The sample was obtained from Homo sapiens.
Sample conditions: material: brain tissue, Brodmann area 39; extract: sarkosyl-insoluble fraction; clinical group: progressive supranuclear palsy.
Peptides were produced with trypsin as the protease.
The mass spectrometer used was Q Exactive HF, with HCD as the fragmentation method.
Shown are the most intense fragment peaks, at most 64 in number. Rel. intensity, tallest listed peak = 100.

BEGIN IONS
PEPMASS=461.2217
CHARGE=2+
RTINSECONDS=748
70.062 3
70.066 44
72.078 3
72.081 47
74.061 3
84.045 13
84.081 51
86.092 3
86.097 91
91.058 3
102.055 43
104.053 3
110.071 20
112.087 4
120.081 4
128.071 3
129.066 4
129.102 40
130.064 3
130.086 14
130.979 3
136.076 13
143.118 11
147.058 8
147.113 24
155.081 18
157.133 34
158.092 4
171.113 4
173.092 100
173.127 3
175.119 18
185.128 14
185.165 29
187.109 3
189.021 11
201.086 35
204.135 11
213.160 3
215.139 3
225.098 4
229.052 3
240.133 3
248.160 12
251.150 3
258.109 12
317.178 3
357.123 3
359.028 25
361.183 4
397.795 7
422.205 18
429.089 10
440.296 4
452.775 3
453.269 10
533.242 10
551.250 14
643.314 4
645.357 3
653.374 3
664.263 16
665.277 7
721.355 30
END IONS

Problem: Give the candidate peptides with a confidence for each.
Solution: AEGLEC(+71.04)TK
Posterior probability: 0.99

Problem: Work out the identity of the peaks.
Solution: 74.061 [imm(T)], 84.045 [imm(E-H2O)], 84.081 [imm(K-NH3)], 86.097 [imm(L/I)], 102.055 [imm(E)], 129.102 [y1-H2O], 130.086 [y1-NH3], 147.113 [y1], 173.092 [a2], 201.086 [b2], 248.160 [y2], 258.109 [b3], 361.183 [y6^2], 422.205 [y3], 533.242 [y4-H2O], 551.250 [y4], 721.355 [y6]

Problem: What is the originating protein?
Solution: von Willebrand factor (VWF, P04275), residues 783 to 790.

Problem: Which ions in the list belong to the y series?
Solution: y1, y2, y3, y4 and y6.

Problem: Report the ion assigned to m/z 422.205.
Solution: The peak at m/z 422.205 is assigned to y3, which represents the last 3 residues (CTK), charge 1+.

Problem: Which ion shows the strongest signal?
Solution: m/z 173.092 is identified as a2, representing the first 2 residues (AE), charge 1+, minus CO.